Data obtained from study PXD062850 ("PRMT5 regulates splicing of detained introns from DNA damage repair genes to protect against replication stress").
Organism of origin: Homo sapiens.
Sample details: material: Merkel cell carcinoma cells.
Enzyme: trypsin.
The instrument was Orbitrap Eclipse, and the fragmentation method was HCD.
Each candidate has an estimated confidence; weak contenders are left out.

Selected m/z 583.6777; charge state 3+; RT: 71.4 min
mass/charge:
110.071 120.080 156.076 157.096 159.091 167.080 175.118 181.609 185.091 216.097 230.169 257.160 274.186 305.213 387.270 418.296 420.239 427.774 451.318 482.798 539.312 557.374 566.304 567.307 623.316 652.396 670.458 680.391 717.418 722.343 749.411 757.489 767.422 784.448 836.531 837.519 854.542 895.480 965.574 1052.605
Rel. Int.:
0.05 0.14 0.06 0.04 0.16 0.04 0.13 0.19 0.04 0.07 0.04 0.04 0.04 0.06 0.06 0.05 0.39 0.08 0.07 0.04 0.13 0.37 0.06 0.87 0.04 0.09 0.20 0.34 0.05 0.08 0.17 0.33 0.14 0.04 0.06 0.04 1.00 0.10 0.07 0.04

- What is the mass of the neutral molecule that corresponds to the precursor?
  1748.011 Da, found by subtracting 1.00728 from the m/z and multiplying the difference by 3.

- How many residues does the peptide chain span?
  13 amino acid residues.

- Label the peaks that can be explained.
  175.118 y1, 274.186 y2, 387.270 y3, 557.374 y5, 670.458 y6, 757.489 y7, 854.542 y8, 427.774 y8²⁺, 420.239 b1, 567.307 b2, 680.391 b3, 767.422 b4, 895.480 b5, 257.160 y2-NH3, 836.531 y8-H2O, 837.519 y8-NH3, 965.574 y9-NH3, 482.798 y9-H2O²⁺, 1052.605 y10-NH3, 749.411 b4-H2O, 539.312 a2, 652.396 a3, 157.096 internal-PS-CO, 167.080 internal-PS-H2O, 185.091 internal-PS, 216.097 internal-SQ, 120.080 immonium F, 305.213 whole tag

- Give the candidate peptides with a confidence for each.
  * (tmtpro)-DFLSQPSLGLLVR (99%)